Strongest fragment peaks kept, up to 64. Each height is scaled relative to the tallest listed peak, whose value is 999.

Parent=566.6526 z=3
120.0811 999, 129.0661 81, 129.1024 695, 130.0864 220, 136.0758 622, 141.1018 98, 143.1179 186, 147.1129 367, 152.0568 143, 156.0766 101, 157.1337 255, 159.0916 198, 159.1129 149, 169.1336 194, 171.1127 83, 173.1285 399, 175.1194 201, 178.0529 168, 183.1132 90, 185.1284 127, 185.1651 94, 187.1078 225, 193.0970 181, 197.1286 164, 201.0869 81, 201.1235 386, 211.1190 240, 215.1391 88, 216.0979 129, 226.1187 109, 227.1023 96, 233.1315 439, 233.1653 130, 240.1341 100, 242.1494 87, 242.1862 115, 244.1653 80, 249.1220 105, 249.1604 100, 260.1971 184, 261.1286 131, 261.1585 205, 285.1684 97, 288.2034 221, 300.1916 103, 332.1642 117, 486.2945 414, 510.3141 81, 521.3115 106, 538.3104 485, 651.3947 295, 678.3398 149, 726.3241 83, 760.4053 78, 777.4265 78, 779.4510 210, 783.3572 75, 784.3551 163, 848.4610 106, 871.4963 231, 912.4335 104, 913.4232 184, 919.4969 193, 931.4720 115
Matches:
1. [+57.0215]-TGPIKPQAIKTEETK	0.35
2. none of these	0.65
What each peak is: 147.1129 [y1 +K], 848.4610 [y7], 919.4969 [y8 +A], 216.0979 [b2 +[+57.0215]-TG], 651.3947 [b6], 779.4510 [b7 +Q], 129.1024 [y1-H2O], 130.0864 [y1-NH3]

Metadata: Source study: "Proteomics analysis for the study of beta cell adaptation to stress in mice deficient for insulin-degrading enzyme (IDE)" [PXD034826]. Taxonomy: Mus musculus. Sample details: strain: NOD; material: pancreatic islets. The proteins were cleaved with trypsin. Instrument: timsTOF. The peak lists were processed by MaxQuant, which moves fragments of known charge to their 1+ m/z.